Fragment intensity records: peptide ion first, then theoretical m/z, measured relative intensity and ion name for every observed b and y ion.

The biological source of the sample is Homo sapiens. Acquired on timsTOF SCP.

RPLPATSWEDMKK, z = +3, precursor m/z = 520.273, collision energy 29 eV
275.208 654 y2
325.663 654 y5^2
367.245 712 b3
406.248 266 y3
418.702 755 y6^2
462.218 420 y7^2
512.742 452 y8^2
519.772 218 b9^2
521.275 839 y4
535.335 441 b5
548.261 69 y9^2
636.383 420 b6
650.318 999 y5
723.415 383 b7
836.397 372 y6
909.494 425 b8
923.429 542 y7
1153.564 213 b10

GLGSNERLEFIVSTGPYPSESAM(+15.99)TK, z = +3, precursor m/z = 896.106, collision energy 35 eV
515.232 999 y9^2
553.265 481 y5
608.820 903 b11^2
642.792 518 y12^2
658.354 599 b12^2
701.870 969 b13^2
735.843 762 y14^2
866.392 755 y8
910.963 311 b17^2
1103.548 385 b10
1126.509 229 y10
1183.530 503 y11

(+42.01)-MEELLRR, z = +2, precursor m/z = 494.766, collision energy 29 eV
303.101 887 b2
432.144 783 b3
444.304 999 y3
557.388 208 y4
814.413 599 b6
815.473 783 y6

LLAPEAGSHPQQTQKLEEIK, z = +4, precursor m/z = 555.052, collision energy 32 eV
227.175 347 b2
298.213 722 b3
389.239 537 y3
395.265 144 b4
494.787 797 y8^2
518.282 612 y4
524.308 999 b5
551.288 104 b11^2
558.817 664 y9^2
631.366 785 y5
671.372 497 y11^2
739.398 375 b8
739.902 647 y12^2
759.461 243 y6
783.418 635 y13^2
811.928 762 y14^2
847.447 306 y15^2
887.520 531 y7
911.968 659 y16^2
1116.626 427 y9
1341.737 352 y11

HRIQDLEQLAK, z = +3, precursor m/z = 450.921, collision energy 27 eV
218.150 448 y2
268.159 577 b4^2
325.672 602 b5^2
446.735 999 b7^2
510.765 333 b8^2
588.335 365 y5
650.337 659 b5
816.446 563 y7
892.464 519 b7
1020.522 634 b8

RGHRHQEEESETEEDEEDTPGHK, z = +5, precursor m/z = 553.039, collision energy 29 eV
284.172 251 y2
322.678 361 b5^2
341.193 317 y3
386.707 340 b6^2
392.185 516 y7^2
438.246 756 y4
451.229 425 b7^2
456.707 373 y8^2
507.290 218 b4
514.220 226 y9^2
515.750 494 b8^2
539.294 251 y5
578.741 516 y10^2
580.271 999 b9^2
623.787 516 b10^2
643.263 254 y11^2
654.321 127 y6
688.309 803 b11^2
693.786 317 y12^2
738.832 281 b12^2
783.363 328 y7
803.354 315 b13^2
912.406 144 y8
1027.433 301 y9
1156.475 30 y10

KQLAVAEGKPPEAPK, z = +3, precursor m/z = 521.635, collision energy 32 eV
244.166 717 y2
370.245 502 b3
412.237 672 y8^2
441.282 621 b4
512.277 931 y10^2
540.350 751 b5
541.298 559 y5
611.388 514 b6
638.351 570 y6
740.430 378 b7
766.446 384 y7
823.467 999 y8
1023.547 265 y10

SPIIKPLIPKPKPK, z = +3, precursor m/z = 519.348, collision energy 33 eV
244.166 743 y2
298.176 598 b3
347.734 418 y6^2
372.261 488 y3
375.250 604 b7^2
404.276 337 y7^2
411.260 511 b4
431.792 999 b8^2
469.313 610 y4
480.318 558 b9^2
509.345 401 y9^2
539.355 360 b5
573.392 627 y10^2
597.408 627 y5
636.408 412 b6
656.939 552 b12^2
694.461 883 y6
749.492 569 b7
807.545 505 y7
862.576 383 b8
1017.682 320 y9

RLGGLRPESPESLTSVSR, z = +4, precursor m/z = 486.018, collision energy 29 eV
262.151 321 y2
270.192 317 b2
327.214 429 b3
361.219 385 y3
439.733 30 y8^2
440.262 517 b8^2
448.251 945 y4
483.778 854 b9^2
488.259 287 y9^2
532.304 408 b10^2
549.299 999 y5
596.825 918 b11^2
640.341 790 b12^2
653.421 175 b6
662.383 273 y6
696.883 233 b13^2
747.407 280 b14^2
749.415 277 y7
779.415 290 y14^2
878.458 203 y8
879.516 169 b8

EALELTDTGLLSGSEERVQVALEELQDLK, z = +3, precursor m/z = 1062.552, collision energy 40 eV
314.171 801 b3
443.214 793 b4
503.282 824 y4
529.790 848 y9^2
556.298 714 b5
616.366 412 y5
657.345 412 b6
1015.524 349 y18^2
1043.526 317 b10
1064.542 491 b20^2
1156.603 785 b22^2
1156.610 547 b11
1157.641 999 y10
1384.768 333 y12